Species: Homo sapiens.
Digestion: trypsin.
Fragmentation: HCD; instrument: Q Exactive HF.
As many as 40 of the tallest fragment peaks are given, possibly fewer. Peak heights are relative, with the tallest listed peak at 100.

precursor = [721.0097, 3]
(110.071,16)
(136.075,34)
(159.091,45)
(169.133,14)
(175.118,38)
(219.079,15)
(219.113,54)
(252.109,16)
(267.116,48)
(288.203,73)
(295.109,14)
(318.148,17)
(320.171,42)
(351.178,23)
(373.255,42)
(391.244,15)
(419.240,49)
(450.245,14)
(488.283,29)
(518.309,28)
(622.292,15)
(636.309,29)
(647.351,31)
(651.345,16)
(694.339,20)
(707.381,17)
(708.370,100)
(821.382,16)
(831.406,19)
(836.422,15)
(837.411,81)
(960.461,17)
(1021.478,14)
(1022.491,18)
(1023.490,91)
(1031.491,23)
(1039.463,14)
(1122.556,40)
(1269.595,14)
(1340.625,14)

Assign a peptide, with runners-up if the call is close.
YMSSGPVVAM(+15.99)VWEGYN(+0.98)VVR - 99%

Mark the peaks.
imm(Y) 136.08
imm(W) 159.09
y1 175.12
int. MS 219.08
a2 267.12
b2 295.11
int. VAM(+15.99) 318.15
y3 373.26
y4 488.28
y5 651.35
y6 708.37
b8 821.38
y7 837.41
y8 1023.49
b10 1039.46
y9 1122.56
y10 1269.60
y11 1340.63